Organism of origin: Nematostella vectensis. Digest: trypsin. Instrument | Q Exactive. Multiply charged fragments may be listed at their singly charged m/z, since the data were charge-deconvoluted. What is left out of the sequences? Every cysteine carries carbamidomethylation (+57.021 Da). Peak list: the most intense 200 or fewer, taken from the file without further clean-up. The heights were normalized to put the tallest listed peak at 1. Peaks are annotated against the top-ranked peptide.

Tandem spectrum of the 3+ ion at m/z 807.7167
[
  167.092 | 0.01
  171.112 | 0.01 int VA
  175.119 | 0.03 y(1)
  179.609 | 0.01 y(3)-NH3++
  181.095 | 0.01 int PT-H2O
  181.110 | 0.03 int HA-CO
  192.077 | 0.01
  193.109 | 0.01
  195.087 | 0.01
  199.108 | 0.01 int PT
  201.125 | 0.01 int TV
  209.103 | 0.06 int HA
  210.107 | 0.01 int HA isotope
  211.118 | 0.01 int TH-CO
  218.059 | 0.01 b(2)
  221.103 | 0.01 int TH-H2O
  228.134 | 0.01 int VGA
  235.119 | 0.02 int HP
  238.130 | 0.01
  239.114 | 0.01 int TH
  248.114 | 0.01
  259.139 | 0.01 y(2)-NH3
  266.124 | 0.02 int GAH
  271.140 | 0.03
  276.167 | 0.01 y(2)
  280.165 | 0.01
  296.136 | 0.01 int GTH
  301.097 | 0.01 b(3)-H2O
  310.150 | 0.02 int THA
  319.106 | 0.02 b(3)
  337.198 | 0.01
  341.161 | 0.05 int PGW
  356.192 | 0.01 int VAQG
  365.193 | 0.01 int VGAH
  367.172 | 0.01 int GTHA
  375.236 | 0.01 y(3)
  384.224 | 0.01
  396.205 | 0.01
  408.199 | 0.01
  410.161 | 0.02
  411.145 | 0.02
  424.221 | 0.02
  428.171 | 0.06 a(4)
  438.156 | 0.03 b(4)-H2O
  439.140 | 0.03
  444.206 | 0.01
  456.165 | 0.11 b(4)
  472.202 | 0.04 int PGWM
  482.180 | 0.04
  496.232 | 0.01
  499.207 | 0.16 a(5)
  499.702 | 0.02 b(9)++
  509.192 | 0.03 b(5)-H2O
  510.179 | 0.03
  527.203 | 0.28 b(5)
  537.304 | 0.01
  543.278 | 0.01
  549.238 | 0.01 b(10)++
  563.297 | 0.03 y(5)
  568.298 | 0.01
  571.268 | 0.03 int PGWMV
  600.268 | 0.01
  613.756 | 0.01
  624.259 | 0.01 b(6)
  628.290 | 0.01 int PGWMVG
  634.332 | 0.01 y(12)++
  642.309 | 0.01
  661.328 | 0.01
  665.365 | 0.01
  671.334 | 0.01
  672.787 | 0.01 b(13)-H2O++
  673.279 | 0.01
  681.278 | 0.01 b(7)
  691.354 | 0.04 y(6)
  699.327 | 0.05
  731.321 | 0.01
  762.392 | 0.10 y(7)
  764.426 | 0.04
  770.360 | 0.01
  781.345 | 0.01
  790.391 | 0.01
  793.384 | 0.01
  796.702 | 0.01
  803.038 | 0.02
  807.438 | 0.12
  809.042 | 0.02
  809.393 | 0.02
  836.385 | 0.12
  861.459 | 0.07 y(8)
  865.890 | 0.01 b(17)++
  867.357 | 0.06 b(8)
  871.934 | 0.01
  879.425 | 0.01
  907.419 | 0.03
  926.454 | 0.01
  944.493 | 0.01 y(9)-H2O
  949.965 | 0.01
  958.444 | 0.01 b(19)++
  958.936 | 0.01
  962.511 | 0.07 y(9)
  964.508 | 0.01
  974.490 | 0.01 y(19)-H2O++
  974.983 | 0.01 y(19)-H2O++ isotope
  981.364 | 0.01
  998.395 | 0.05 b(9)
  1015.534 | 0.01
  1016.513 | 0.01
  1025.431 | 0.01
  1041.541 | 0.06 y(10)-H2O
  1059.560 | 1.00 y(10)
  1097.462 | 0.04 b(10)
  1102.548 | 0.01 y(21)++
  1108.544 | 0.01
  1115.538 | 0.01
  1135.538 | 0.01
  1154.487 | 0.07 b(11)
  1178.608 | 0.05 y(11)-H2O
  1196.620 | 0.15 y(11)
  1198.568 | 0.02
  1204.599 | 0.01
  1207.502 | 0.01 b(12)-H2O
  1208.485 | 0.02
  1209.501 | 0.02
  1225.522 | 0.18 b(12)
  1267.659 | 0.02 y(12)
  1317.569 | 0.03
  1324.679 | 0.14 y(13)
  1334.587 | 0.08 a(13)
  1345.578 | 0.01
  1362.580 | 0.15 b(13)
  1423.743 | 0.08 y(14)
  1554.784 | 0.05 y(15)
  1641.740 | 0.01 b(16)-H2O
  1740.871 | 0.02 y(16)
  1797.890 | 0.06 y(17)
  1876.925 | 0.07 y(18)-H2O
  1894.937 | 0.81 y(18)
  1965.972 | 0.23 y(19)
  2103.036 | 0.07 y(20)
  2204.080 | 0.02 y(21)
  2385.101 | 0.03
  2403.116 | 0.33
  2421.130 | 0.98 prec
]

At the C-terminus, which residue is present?
R, arginine.

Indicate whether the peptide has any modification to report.
No modifications to list.

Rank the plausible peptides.
- CGTHAPGWMVGAHPTVAQGMVTR (confidence 0.99)

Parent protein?
UMOD/GP2/OIT3-like D8C domain-containing protein (NEMVEDRAFT_v1g239786, A7RPI5), residues 101 to 123; the same sequence is also encoded elsewhere (other genes: 2).

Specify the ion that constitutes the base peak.
The peak at m/z 1059.560 is the ion y(10), which here means the last 10 residues (PTVAQGMVTR), charge 1+.

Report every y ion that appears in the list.
y1, y2, y3, y5, y6, y7, y8, y9, y10, y11, y12, y13, y14, y15, y16, y17, y18, y19, y20 and y21.

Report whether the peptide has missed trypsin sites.
Zero missed sites.